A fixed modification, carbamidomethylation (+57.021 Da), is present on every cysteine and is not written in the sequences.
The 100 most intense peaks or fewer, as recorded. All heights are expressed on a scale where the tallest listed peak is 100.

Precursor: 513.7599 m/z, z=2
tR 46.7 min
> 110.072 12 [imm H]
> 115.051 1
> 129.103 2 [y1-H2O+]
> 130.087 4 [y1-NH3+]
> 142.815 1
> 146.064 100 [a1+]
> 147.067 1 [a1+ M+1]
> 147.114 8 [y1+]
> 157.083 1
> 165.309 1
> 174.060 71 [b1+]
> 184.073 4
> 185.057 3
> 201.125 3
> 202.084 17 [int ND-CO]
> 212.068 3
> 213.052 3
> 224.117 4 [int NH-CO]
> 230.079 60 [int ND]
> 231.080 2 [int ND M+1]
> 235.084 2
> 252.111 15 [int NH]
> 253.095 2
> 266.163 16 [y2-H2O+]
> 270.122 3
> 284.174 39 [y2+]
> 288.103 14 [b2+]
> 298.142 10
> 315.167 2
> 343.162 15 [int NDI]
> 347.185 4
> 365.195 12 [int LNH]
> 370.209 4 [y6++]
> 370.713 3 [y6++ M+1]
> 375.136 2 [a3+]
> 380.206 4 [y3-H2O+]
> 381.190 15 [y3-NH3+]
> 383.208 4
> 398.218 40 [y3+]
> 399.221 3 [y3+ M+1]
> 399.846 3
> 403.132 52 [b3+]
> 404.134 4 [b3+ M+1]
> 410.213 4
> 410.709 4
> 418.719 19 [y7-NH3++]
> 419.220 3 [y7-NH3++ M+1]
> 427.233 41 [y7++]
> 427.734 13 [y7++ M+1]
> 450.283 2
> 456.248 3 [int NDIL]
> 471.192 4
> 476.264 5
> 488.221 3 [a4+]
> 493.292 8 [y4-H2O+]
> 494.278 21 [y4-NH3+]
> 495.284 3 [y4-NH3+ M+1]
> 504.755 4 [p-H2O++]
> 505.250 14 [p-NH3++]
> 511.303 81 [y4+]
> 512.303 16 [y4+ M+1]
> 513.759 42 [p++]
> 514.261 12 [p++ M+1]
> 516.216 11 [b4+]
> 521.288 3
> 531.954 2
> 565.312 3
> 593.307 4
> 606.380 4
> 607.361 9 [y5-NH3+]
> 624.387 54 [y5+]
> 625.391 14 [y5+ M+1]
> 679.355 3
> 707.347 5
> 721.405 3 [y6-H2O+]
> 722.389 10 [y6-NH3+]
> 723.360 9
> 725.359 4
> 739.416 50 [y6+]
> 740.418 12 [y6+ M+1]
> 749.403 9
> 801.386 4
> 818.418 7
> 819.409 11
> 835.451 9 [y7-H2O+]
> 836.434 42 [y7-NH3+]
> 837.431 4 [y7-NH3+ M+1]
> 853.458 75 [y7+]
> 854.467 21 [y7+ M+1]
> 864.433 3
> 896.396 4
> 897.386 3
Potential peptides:
1) (ac)-MNDILNHK (confidence 99%)
Mods: acetylation on the N-terminus
Formula: C43H71N13O14S
Theoretical neutral mass: 1025.4964 Da
Bonds covered: 7 of 7
Protein match: Bleomycin hydrolase (BLMH, Q13867)
Position in protein: 177-184
Taxon: Homo sapiens
Measured neutral mass: 1025.505 Da
Residues whose order the peaks leave open: none

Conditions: Biological source: Homo sapiens. Enzymatic digestion was performed using trypsin. Precursor fragmentation: HCD.